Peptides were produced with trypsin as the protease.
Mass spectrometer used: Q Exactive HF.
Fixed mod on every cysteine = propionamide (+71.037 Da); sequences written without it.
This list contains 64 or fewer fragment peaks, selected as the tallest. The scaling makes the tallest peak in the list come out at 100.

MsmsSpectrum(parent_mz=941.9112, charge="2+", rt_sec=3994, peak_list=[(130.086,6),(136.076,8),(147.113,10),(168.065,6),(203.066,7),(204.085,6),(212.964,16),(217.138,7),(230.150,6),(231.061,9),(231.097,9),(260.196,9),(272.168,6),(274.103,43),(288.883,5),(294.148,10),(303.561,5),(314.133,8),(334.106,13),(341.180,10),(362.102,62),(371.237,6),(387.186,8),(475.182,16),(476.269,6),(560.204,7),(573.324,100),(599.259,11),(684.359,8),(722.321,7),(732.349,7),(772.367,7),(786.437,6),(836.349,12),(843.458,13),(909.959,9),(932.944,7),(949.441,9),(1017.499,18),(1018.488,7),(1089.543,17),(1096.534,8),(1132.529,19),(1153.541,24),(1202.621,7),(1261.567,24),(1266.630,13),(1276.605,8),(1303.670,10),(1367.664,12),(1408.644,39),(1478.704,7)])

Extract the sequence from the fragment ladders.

From precursor m/z 941.9112 and charge 2+, the neutral mass comes to 1881.808 Da.

y series (read from the C-terminus; start 19.018, water plus a proton):
y1 147.113: +128.095 = K
y2 260.196: +113.083 = L/I
y4 476.269: +216.073 = a gap that may be D + T, or E + S (this step gives no order)
y5 573.324: +97.055 = P
y7 786.437: +213.113 = a gap that may be G + R, or N + V (this step gives no order)
y8 843.458: +57.021 = G
y9 1017.499: +174.041 = C(+71.04)
y10 1132.529: +115.030 = D
y11 1261.567: +129.038 = E
y12 1408.644: +147.077 = F
From: last y ion; to: whole peptide (MH+); difference: 474.17 = a gap, not read here

The b ions, taken from the N-terminus, build up from a proton (1.007):
b2 231.061: +230.054 = a mass that would fit D + D
b3 362.102: +131.041 = M
b4 475.182: +113.080 = L/I

So far the sequence reads <gap 230.054>MLFEDCG<gap 213.113>P<gap 216.073>LK, with masses in place of the unread parts. Leu and Ile weigh the same, so both are written L.

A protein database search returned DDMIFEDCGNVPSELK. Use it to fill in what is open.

230.054 = DD (calculated 230.054)
213.113 = NV (calculated 213.111)
216.073 = SE (calculated 216.075)
The peptide's calculated mass is 1881.812 Da.

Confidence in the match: 99%
Peak identities:
- y1, 147.11
- y2, 260.20
- y4, 476.27
- y5, 573.32
- y7, 786.44
- y8, 843.46
- y9, 1017.50
- y10, 1132.53
- y11, 1261.57
- y12, 1408.64
- b2, 231.06
- b3, 362.10
- b4, 475.18
- y1-17, 130.09
- a2, 203.07
- a3, 334.11
- PSE internal, 314.13